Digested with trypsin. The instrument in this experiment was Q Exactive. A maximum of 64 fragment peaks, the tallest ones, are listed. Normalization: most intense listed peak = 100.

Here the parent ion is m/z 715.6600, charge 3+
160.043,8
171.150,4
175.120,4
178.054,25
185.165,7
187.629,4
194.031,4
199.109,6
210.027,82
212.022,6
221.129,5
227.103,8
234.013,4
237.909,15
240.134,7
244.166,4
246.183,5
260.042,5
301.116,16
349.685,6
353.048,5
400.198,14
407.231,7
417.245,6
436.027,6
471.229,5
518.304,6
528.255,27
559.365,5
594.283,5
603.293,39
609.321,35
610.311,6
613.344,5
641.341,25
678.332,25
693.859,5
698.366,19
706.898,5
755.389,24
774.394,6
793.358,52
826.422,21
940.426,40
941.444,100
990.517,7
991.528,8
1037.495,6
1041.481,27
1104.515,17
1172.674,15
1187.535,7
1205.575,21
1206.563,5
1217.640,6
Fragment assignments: 246.183 y2, 301.116 internal GGAD, 349.685 b7++, 400.198 b4, 417.245 y4, 471.229 b10++, 518.304 y5, 528.255 b5, 594.283 b12-H2O++, 603.293 b12++, 613.344 a6, 641.341 b6, 678.332 y6, 698.366 b7, 755.389 b8, 793.358 y7, 826.422 b9, 940.426 y8, 941.444 b10, 1041.481 y9, 1104.515 b11, 1187.535 b12-H2O, 1205.575 b12
Hits: {"RGADQIGGADYTFDC(cam)TGNVK": "almost certain, 99%"}
Modified residues: carbamidomethylation on C15
Formula: C89H137N27O33S
Backbone bonds with an ion: 14 of 19
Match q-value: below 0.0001
Residues the ladder does not order: R1-D4, G17-N18, V19-K20